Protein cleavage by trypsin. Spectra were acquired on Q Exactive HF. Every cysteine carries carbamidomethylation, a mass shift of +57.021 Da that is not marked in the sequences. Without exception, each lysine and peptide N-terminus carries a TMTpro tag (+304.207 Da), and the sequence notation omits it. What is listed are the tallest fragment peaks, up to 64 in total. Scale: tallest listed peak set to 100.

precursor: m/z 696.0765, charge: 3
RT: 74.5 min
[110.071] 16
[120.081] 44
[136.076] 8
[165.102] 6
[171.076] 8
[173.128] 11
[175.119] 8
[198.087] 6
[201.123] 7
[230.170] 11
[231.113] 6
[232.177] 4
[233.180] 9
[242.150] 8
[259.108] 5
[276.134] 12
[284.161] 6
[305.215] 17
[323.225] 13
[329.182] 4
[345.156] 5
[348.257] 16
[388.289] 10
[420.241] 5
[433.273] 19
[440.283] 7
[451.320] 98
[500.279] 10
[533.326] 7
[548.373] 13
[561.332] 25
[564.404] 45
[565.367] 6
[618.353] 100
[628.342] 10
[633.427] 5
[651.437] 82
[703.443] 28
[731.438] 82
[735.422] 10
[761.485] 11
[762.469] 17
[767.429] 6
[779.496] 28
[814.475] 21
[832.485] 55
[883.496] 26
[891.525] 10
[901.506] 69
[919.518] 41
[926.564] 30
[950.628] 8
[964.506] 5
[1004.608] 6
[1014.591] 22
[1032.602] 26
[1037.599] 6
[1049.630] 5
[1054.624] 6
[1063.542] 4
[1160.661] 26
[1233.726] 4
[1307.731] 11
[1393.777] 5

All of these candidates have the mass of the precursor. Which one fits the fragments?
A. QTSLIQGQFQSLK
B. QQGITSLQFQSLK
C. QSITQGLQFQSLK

B; QQGITSLQFQSLK.

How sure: almost certain
Labelled peaks: 120.081 [imm F], 173.128 [internal SL-CO], 201.123 [internal SL], 242.150 [internal LQ], 276.134 [internal QF], 305.215 [intact tag], 329.182 [internal SLQ], 433.273 [b1+], 451.320 [y1+], 561.332 [b2+], 564.404 [y2+], 618.353 [b3+], 633.427 [y3-H2O+], 651.437 [y3+], 703.443 [a4+], 731.438 [b4+], 761.485 [y4-H2O+], 762.469 [y4-NH3+], 779.496 [y4+], 814.475 [b5-H2O+], 832.485 [b5+], 891.525 [a6+], 901.506 [b6-H2O+], 919.518 [b6+], 926.564 [y5+], 1004.608 [a7+], 1014.591 [b7-H2O+], 1032.602 [b7+], 1037.599 [y6-NH3+], 1054.624 [y6+], 1160.661 [b8+], 1307.731 [b9+]